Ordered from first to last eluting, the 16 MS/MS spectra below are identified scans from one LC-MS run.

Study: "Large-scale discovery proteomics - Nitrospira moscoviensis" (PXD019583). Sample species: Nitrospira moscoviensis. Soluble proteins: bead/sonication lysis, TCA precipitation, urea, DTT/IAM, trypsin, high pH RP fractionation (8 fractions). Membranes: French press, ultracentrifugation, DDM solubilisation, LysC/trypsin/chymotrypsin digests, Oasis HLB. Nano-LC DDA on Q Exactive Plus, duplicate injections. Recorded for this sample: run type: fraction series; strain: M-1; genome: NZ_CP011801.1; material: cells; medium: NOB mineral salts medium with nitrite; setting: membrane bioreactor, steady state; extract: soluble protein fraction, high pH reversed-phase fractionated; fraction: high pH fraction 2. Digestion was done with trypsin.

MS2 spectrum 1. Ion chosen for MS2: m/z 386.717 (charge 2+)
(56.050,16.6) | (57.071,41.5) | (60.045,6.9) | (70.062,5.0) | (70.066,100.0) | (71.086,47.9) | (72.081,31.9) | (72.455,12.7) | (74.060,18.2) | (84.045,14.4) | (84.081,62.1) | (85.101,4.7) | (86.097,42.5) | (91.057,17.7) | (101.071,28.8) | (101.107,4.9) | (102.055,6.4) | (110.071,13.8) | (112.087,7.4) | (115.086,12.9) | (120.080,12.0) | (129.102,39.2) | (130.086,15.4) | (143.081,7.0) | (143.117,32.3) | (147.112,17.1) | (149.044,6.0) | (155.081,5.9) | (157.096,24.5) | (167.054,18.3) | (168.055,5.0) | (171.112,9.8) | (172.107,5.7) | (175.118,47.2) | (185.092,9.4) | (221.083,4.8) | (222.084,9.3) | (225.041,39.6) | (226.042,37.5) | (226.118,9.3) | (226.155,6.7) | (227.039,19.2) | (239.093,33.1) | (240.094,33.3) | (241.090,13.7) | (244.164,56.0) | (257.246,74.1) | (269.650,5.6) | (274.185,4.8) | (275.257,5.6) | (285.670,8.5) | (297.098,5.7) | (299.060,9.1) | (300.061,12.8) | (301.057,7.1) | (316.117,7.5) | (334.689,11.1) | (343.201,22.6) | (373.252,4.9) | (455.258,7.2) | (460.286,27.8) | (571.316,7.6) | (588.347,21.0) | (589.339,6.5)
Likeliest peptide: SPQSVVR
P(correct): 99%
Monoisotopic mass: 771.4239 Da
Fragment matches:
* 175.118 = y1
* 274.185 = y2
* 373.252 = y3
* 460.286 = y4
* 588.347 = y5
* 343.201 = y6++
* 185.092 = b2
* 571.316 = y5-NH3
* 285.670 = y5-H2O++
* 334.689 = y6-NH3++
* 60.045 = a1
* 157.096 = a2
* 70.066 = P immonium
* 72.081 = V immonium
* 84.045 = Q-NH3 immonium
* 101.071 = Q immonium
* 112.087 = R-NH3 immonium

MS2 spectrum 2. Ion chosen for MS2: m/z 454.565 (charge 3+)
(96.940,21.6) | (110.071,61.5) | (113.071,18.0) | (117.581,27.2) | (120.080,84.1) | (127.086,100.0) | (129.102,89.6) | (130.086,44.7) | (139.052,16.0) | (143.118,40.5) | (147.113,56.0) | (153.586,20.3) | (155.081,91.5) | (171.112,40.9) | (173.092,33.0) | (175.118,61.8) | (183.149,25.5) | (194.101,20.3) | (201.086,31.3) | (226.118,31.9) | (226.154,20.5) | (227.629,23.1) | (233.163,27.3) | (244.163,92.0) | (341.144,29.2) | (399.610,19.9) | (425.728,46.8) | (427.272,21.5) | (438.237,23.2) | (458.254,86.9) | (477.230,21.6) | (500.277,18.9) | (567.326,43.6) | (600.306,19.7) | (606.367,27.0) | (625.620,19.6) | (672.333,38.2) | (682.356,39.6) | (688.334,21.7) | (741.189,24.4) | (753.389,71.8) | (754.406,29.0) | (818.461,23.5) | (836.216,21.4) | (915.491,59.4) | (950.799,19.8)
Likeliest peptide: VAEM[Oxidation]PPDKPHPK
P(correct): 99%
Monoisotopic mass: 1360.6809 Da
Fragment matches:
* 147.113 = y1
* 244.163 = y2
* 606.367 = y5
* 818.461 = y7
* 915.491 = y8
* 458.254 = y8++
* 171.112 = b2
* 129.102 = y1-H2O
* 130.086 = y1-NH3
* 226.154 = y2-H2O
* 143.118 = a2
* 110.071 = H immonium
Probable second peptide in the scan: GPADIHAAR (2+, m/z 454.24): b2 155.081, y1 175.118, b3 226.118, b4 341.144, y6 682.356, y7 753.389

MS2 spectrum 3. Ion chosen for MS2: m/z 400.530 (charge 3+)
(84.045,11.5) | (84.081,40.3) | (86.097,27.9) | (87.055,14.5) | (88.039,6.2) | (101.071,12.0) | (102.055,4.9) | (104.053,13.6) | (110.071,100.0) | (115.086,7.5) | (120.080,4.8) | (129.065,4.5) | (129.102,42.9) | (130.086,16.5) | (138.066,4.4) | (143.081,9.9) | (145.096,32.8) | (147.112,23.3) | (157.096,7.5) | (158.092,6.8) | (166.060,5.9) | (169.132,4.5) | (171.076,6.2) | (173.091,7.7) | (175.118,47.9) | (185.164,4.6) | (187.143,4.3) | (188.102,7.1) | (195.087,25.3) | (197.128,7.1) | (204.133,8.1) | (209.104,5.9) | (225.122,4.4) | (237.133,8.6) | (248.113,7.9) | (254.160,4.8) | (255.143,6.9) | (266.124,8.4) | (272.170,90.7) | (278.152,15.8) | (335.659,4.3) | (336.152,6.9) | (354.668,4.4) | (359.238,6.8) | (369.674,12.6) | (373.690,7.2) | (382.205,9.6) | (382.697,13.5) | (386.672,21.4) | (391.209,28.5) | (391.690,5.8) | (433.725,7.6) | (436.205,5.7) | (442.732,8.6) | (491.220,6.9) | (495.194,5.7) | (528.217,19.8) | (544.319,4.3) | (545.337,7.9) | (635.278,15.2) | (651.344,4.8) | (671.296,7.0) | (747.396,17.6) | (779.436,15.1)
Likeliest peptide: NTLVHGGGGEMK
P(correct): 90%
Monoisotopic mass: 1198.5765 Da
Fragment matches:
* 147.112 = y1
* 278.152 = y2
* 635.278 = y7
* 386.672 = y8++
* 436.205 = y9++
* 129.102 = y1-H2O
* 130.086 = y1-NH3
* 87.055 = a1
* 188.102 = a2
* 84.045 = E-H2O immonium
* 84.081 = K-NH3 immonium
* 86.097 = L/I immonium
* 102.055 = E immonium
* 104.053 = M immonium
* 110.071 = H immonium

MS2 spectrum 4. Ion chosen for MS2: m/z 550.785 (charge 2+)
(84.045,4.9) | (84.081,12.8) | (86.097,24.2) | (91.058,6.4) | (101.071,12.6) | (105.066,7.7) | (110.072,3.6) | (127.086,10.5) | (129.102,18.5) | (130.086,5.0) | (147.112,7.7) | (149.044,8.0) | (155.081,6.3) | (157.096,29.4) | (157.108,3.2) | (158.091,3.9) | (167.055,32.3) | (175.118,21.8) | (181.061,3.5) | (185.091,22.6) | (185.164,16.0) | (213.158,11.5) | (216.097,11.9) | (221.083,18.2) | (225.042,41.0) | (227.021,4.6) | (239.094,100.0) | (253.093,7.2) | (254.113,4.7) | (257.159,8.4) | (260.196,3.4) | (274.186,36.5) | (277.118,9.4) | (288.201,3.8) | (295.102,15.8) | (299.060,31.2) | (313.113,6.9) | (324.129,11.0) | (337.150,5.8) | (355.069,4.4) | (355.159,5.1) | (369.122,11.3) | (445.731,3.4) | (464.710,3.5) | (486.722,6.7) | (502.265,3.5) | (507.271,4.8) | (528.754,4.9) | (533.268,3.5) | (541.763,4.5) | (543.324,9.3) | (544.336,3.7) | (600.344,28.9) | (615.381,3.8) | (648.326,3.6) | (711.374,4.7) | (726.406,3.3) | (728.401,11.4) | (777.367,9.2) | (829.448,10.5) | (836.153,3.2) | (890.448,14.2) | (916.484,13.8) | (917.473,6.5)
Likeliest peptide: SPSTQGPTGIR
P(correct): 99%
Monoisotopic mass: 1099.5622 Da
Fragment matches:
* 175.118 = y1
* 288.201 = y2
* 543.324 = y5
* 600.344 = y6
* 728.401 = y7
* 829.448 = y8
* 916.484 = y9
* 507.271 = y10++
* 185.091 = b2
* 157.108 = y1-H2O
* 158.091 = y1-NH3
* 711.374 = y7-NH3
* 254.113 = b3-H2O
* 355.159 = b4-H2O
* 157.096 = a2
* 84.045 = Q-NH3 immonium
* 86.097 = L/I immonium
* 101.071 = Q immonium

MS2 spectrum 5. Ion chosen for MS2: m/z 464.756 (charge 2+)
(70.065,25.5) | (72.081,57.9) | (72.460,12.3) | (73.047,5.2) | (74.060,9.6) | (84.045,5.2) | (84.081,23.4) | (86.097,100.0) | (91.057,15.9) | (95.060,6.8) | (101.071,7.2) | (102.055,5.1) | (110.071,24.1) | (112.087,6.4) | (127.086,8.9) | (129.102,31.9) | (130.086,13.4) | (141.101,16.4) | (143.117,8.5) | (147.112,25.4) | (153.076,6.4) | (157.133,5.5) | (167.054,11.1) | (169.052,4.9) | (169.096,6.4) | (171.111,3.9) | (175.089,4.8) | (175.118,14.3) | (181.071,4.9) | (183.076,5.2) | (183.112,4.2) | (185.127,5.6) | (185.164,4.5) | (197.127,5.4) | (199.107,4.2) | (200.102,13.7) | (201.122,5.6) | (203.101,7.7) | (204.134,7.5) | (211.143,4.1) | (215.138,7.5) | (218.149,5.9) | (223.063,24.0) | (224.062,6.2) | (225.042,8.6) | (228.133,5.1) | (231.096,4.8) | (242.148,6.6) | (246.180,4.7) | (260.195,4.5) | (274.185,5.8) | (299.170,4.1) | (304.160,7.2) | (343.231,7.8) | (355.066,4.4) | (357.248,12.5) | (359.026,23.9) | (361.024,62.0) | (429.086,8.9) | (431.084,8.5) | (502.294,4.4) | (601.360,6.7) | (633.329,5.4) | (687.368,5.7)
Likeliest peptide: AGLADGTPVK
P(correct): 90%
Monoisotopic mass: 927.5025 Da
Fragment matches:
* 147.112 = y1
* 246.180 = y2
* 343.231 = y3
* 687.368 = y7
* 242.148 = b3
* 129.102 = y1-H2O
* 130.086 = y1-NH3
* 101.071 = a2
* 70.065 = P immonium
* 72.081 = V immonium
* 74.060 = T immonium
* 84.081 = K-NH3 immonium
* 86.097 = L/I immonium

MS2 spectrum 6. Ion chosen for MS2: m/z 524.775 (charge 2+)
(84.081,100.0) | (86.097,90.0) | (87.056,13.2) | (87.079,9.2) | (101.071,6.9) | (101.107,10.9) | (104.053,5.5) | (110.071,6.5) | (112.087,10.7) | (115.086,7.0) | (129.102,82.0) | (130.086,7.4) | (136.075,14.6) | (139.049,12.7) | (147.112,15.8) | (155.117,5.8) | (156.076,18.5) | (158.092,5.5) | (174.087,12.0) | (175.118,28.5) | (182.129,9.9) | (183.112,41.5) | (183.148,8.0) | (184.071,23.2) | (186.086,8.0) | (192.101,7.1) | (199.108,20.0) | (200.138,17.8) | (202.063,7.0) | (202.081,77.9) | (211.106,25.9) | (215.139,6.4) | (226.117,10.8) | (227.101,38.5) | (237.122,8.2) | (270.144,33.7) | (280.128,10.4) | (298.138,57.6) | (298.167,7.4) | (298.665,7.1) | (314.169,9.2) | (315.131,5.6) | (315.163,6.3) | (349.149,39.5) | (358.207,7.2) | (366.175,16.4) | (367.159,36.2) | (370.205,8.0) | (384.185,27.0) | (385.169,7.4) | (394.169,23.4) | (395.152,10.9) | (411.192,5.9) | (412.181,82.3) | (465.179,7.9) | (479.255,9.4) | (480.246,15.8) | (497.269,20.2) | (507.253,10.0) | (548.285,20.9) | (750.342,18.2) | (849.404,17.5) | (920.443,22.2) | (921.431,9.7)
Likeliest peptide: KAVSDLMER
P(correct): 99%
Monoisotopic mass: 1047.5383 Da
Fragment matches:
* 175.118 = y1
* 548.285 = y4
* 750.342 = y6
* 849.404 = y7
* 920.443 = y8
* 200.138 = b2
* 158.092 = y1-NH3
* 367.159 = y6-NH3++
* 182.129 = b2-H2O
* 183.112 = b2-NH3
* 101.107 = a1
* 84.081 = K-NH3 immonium
* 86.097 = L/I immonium
* 104.053 = M immonium
* 112.087 = R-NH3 immonium

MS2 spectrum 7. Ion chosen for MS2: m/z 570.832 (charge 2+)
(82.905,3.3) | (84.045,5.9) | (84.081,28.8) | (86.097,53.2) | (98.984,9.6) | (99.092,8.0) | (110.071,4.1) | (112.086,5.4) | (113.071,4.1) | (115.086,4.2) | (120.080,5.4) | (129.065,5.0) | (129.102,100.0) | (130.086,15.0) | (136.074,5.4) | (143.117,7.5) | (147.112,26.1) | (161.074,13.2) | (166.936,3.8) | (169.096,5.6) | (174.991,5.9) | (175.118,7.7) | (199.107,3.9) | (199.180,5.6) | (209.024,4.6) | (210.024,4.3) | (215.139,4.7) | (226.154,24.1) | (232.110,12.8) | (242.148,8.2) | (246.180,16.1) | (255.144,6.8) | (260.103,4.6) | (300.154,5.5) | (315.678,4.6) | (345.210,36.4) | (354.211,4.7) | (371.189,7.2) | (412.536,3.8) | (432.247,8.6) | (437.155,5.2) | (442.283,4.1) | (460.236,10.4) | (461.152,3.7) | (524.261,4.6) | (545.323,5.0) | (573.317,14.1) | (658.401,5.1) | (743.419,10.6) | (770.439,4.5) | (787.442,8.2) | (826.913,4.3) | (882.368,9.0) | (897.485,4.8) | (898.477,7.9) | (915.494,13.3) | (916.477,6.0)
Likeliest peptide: PKQELLGEVK
P(correct): 99%
Monoisotopic mass: 1139.6550 Da
Fragment matches:
* 147.112 = y1
* 246.180 = y2
* 432.247 = y4
* 545.323 = y5
* 658.401 = y6
* 787.442 = y7
* 915.494 = y8
* 226.154 = b2
* 354.211 = b3
* 129.102 = y1-H2O
* 130.086 = y1-NH3
* 770.439 = y7-NH3
* 897.485 = y8-H2O
* 898.477 = y8-NH3
* 300.154 = int LGE
* 371.189 = int QEL
* 84.045 = E-H2O immonium
* 84.081 = K-NH3 immonium
* 86.097 = L/I immonium

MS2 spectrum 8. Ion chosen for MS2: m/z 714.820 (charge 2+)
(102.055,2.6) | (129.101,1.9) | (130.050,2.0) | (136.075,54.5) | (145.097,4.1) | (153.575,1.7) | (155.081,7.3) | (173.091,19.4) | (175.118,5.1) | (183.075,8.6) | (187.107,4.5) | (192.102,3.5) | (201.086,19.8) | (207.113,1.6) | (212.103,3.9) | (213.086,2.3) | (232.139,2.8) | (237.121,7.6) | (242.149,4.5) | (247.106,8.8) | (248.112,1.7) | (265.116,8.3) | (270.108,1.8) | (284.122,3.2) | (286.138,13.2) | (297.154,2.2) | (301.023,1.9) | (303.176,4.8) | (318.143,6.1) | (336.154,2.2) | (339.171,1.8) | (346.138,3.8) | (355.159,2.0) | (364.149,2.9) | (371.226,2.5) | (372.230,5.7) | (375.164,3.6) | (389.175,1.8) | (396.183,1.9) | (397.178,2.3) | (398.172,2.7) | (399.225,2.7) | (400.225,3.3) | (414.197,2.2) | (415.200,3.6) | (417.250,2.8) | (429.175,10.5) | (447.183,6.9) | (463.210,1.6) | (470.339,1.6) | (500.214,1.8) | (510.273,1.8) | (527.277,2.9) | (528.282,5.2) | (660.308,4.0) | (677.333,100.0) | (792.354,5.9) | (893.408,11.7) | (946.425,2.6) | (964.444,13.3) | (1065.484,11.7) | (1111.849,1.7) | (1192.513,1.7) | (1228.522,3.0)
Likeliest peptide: EAYTATDPNYAGR
P(correct): 99%
Monoisotopic mass: 1427.6317 Da
Fragment matches:
* 175.118 = y1
* 232.139 = y2
* 303.176 = y3
* 677.333 = y6
* 339.171 = y6++
* 792.354 = y7
* 893.408 = y8
* 964.444 = y9
* 1065.484 = y10
* 201.086 = b2
* 364.149 = b3
* 660.308 = y6-NH3
* 946.425 = y9-H2O
* 183.075 = b2-H2O
* 346.138 = b3-H2O
* 447.183 = b4-H2O
* 102.055 = a1
* 173.091 = a2
* 336.154 = a3
* 212.103 = int PN
* 213.086 = int DP
* 237.121 = int YT-CO
* 247.106 = int YT-H2O
* 265.116 = int YT
* 375.164 = int PNY
* 136.075 = Y immonium

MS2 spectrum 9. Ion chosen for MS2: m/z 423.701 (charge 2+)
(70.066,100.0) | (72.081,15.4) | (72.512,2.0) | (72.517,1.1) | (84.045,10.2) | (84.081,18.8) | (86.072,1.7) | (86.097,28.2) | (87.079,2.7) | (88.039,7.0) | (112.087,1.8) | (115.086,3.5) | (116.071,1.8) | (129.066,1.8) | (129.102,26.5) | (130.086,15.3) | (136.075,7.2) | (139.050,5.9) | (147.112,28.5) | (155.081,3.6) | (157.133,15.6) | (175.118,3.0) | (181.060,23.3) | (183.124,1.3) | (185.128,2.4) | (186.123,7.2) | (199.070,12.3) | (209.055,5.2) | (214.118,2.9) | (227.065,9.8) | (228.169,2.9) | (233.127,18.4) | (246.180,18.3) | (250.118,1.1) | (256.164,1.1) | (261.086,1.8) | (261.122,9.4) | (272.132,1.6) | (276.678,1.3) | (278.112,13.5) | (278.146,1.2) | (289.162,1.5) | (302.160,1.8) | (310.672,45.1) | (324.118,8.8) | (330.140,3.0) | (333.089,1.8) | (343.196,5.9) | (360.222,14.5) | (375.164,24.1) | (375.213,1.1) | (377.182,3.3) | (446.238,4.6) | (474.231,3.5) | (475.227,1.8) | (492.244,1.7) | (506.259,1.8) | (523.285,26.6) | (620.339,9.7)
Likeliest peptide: [Gln->pyro-Glu]-QDPYNVK
P(correct): 99%
Monoisotopic mass: 845.3919 Da
Fragment matches:
* 147.112 = y1
* 246.180 = y2
* 360.222 = y3
* 523.285 = y4
* 620.339 = y5
* 310.672 = y5++
* 227.065 = b2
* 324.118 = b3
* 129.102 = y1-H2O
* 130.086 = y1-NH3
* 228.169 = y2-H2O
* 343.196 = y3-NH3
* 506.259 = y4-NH3
* 302.160 = y5-NH3++
* 209.055 = b2-H2O
* 84.045 = a1
* 199.070 = a2
* 186.123 = int NV-CO
* 214.118 = int NV
* 233.127 = int PY-CO
* 250.118 = int YN-CO
* 261.122 = int PY
* 278.112 = int YN
* 375.164 = int PYN
* 377.182 = int YNV
* 474.231 = int PYNV
* 70.066 = P immonium
* 72.081 = V immonium
* 84.081 = K-NH3 immonium
* 88.039 = D immonium
* 136.075 = Y immonium

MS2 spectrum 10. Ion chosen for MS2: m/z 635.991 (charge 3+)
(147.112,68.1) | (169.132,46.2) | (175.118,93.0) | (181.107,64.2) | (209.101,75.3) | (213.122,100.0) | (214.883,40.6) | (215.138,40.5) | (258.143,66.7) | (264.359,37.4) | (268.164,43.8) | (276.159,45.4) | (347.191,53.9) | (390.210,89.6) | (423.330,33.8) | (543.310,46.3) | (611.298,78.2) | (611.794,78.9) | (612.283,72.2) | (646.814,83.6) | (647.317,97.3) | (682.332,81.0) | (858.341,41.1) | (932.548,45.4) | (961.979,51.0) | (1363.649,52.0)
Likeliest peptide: HASLRVDTPEDAAPVAEK
P(correct): 90%
Monoisotopic mass: 1904.9592 Da
Fragment matches:
* 147.112 = y1
* 276.159 = y2
* 347.191 = y3
* 543.310 = y5
* 209.101 = b2
* 390.210 = b7++
* 611.298 = b11++
* 646.814 = b12++
* 1363.649 = b13
* 682.332 = b13++
* 258.143 = y2-H2O
* 181.107 = a2
* 268.164 = int APV
* 611.794 = b11++ isotope
* 647.317 = b12++ isotope

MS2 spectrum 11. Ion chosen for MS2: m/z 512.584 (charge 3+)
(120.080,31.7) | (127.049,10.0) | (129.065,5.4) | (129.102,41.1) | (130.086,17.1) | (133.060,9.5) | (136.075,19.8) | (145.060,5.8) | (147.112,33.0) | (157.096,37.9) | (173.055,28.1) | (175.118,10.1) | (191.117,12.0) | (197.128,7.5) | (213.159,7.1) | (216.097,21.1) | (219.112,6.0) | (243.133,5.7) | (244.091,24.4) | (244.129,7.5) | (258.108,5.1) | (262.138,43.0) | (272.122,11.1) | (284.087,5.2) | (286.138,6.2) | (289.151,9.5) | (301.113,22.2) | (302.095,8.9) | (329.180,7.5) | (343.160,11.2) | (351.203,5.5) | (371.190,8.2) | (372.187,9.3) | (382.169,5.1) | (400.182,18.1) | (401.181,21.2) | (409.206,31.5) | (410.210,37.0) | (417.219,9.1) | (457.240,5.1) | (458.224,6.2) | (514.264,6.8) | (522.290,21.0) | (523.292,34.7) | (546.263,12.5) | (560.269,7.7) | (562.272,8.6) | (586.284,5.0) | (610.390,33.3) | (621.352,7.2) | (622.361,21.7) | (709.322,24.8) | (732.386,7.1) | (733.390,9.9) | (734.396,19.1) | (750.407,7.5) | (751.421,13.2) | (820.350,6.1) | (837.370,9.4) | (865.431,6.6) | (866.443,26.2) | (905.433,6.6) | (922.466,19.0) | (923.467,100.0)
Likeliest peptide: SQLEQLQYEQNR
P(correct): 90%
Monoisotopic mass: 1534.7376 Da
Fragment matches:
* 175.118 = y1
* 417.219 = y3
* 546.263 = y4
* 709.322 = y5
* 837.370 = y6
* 216.097 = b2
* 329.180 = b3
* 458.224 = b4
* 586.284 = b5
* 820.350 = y6-NH3
* 136.075 = Y immonium

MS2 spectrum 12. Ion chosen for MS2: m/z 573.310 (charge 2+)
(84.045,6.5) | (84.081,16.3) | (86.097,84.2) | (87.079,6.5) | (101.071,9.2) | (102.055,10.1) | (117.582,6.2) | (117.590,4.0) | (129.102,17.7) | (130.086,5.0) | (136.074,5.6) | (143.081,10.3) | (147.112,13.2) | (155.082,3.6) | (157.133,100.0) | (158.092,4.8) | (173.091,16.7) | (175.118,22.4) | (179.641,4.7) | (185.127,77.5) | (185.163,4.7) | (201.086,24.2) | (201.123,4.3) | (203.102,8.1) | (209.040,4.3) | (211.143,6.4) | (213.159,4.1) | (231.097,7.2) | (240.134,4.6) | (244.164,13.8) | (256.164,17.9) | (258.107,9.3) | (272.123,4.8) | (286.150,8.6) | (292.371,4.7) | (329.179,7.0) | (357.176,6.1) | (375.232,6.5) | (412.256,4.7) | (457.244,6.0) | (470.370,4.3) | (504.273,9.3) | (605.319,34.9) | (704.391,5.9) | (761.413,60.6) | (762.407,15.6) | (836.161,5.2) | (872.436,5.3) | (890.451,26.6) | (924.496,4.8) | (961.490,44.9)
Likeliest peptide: ALAEGVTESLR
P(correct): 99%
Monoisotopic mass: 1144.6088 Da
Fragment matches:
* 175.118 = y1
* 375.232 = y3
* 504.273 = y4
* 605.319 = y5
* 704.391 = y6
* 761.413 = y7
* 890.451 = y8
* 961.490 = y9
* 185.127 = b2
* 256.164 = b3
* 158.092 = y1-NH3
* 872.436 = y8-H2O
* 157.133 = a2
* 173.091 = int AE-CO
* 201.086 = int AE
* 201.123 = int VT
* 203.102 = int TE-CO
* 231.097 = int TE
* 258.107 = int AEG
* 357.176 = int AEGV
* 84.045 = E-H2O immonium
* 86.097 = L/I immonium
* 102.055 = E immonium

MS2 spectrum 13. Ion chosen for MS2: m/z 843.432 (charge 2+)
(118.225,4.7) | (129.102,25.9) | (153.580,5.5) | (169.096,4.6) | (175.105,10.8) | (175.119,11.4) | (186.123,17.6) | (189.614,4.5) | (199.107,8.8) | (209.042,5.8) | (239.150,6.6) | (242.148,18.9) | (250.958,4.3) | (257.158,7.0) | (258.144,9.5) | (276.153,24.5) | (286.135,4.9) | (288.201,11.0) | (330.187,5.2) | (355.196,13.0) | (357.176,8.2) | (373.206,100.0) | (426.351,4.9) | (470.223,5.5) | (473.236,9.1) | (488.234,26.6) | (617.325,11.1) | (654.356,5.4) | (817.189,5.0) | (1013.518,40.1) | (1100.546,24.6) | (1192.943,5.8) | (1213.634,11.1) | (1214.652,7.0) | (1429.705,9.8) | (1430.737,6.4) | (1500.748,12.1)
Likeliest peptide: GKATDLSPAVEAEEIR
P(correct): 99%
Monoisotopic mass: 1684.8632 Da
Fragment matches:
* 175.119 = y1
* 288.201 = y2
* 617.325 = y5
* 1013.518 = y9
* 1100.546 = y10
* 1213.634 = y11
* 1429.705 = y13
* 1500.748 = y14
* 186.123 = b2
* 257.158 = b3
* 473.236 = b5
* 169.096 = b2-NH3
* 239.150 = b3-H2O
* 355.196 = int SPAV

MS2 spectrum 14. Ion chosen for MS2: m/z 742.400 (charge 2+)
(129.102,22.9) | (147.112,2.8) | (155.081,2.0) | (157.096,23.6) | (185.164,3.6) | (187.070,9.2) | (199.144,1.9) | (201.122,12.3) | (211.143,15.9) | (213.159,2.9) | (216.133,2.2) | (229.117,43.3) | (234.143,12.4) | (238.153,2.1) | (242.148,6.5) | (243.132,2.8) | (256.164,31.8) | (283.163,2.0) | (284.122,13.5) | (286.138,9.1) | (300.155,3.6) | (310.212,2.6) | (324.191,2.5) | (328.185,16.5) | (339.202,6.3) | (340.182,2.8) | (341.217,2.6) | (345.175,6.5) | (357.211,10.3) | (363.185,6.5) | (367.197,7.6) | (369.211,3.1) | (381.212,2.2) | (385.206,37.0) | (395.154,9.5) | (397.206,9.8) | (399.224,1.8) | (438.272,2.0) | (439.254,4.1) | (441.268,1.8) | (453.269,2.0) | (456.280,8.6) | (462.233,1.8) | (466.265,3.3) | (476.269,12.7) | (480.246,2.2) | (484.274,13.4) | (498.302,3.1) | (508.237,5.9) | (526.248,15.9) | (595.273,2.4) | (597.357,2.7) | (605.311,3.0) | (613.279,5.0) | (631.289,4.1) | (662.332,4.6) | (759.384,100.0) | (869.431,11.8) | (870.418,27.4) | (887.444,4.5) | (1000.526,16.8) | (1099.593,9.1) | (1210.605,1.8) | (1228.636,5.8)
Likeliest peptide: GVVEVIQPGELESK
P(correct): 99%
Monoisotopic mass: 1482.7930 Da
Fragment matches:
* 147.112 = y1
* 234.143 = y2
* 363.185 = y3
* 476.269 = y4
* 605.311 = y5
* 662.332 = y6
* 759.384 = y7
* 887.444 = y8
* 1000.526 = y9
* 1099.593 = y10
* 1228.636 = y11
* 157.096 = b2
* 256.164 = b3
* 385.206 = b4
* 484.274 = b5
* 597.357 = b6
* 216.133 = y2-H2O
* 345.175 = y3-H2O
* 869.431 = y8-H2O
* 870.418 = y8-NH3
* 238.153 = b3-H2O
* 367.197 = b4-H2O
* 466.265 = b5-H2O
* 129.102 = a2
* 357.211 = a4
* 456.280 = a5
* 155.081 = int PG
* 185.164 = int VI-CO
* 187.070 = int GE
* 199.144 = int VV
* 201.122 = int VE-CO
* 213.159 = int VI
* 229.117 = int VE
* 242.148 = int IQ
* 243.132 = int EL
* 284.122 = int PGE
* 300.155 = int GEL
* 328.185 = int VVE
* 339.202 = int IQP
* 341.217 = int VIQ
* 397.206 = int PGEL
* 438.272 = int VIQP
* 441.268 = int VEVI
* 526.248 = int PGELE
* 613.279 = int PGELES

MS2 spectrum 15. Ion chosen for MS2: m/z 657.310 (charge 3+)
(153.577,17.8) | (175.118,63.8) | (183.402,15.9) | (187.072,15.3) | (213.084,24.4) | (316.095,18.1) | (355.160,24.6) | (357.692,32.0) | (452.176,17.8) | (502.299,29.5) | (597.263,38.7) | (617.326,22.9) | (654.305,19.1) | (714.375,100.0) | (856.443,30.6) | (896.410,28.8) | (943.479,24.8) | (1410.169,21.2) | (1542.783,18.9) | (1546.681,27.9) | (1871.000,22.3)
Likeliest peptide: QNPEQIADMSAAPDVLDR
P(correct): 90%
Monoisotopic mass: 1968.9211 Da
Fragment matches:
* 175.118 = y1
* 502.299 = y4
* 617.326 = y5
* 714.375 = y6
* 357.692 = y6++
* 856.443 = y8
* 943.479 = y9
* 597.263 = b5
* 896.410 = b8
* 452.176 = b4-NH3
* 187.072 = int AD
* 355.160 = int PEQ
* 654.305 = int PEQIAD

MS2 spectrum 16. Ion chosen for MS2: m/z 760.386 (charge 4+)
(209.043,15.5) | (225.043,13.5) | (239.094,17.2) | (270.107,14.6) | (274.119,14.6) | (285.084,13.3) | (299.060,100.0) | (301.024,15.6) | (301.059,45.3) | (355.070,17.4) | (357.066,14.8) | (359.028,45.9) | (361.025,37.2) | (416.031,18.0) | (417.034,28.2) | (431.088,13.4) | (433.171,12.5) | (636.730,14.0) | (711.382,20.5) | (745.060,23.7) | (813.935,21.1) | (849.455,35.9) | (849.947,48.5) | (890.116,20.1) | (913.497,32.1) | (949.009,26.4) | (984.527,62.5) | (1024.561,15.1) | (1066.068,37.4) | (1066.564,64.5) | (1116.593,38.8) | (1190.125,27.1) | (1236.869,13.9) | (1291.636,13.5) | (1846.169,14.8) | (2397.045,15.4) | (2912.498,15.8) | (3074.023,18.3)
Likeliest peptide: VSWDTAFTYAAKAYIIVATRYSGEAGAR
P(correct): 90%
Monoisotopic mass: 3037.5298 Da
Fragment matches:
* 813.935 = y15++
* 849.455 = y16++
* 913.497 = y17++
* 949.009 = y18++
* 984.527 = y19++
* 1066.068 = y20++
* 1116.593 = y21++
* 1190.125 = y22++
* 1066.564 = y20++ isotope